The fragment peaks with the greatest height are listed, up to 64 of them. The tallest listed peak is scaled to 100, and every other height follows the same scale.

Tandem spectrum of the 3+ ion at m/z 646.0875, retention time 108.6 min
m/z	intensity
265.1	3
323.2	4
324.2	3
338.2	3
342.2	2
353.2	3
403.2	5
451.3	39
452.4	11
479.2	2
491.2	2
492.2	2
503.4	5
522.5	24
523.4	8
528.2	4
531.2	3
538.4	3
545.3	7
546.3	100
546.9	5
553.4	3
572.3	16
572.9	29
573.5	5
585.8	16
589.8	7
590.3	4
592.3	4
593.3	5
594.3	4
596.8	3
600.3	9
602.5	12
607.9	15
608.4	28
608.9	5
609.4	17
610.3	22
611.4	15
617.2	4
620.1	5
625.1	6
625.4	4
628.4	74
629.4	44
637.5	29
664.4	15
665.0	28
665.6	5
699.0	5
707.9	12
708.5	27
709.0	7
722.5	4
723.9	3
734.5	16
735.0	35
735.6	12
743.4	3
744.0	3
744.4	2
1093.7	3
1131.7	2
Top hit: [TMTpro]-LVFPVAIVAISAK[TMTpro]
Match confidence: 0.99
Mods: a TMTpro tag on the N-terminus and a TMTpro tag on K13; Chemical formula: C81[13C]14H160N16[15N]4O21; Calculated monoisotopic mass: 1935.2418 Da; Precursor error: -0.6 ppm; Share of listed intensity explained: 33%; Source protein: Integral membrane protein (KY5_2441c, A0A291Q6X1); Position in protein: 79-91; Neutral mass: 1935.241 Da
Explained peaks: 451.3 y1 | 452.4 y1 isotope | 503.4 y7++ | 522.5 y2 | 523.4 y2 isotope | 572.9 b8++ | 608.4 b9++ | 628.4 y10-H2O++ or y10-NH3++ | 664.4 b3 or b10++ | 707.9 b11++ | 722.5 y4 | 734.5 b12-H2O++

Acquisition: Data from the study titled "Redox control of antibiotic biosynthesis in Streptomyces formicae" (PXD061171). Derived from Streptomyces formicae. The sample: material: whole-cell biomass; medium: SFM agar; time: 5 days growth. The digesting enzyme was trypsin. Acquisition: CID on Orbitrap Eclipse. Fragment tolerance: 0.5 m/z.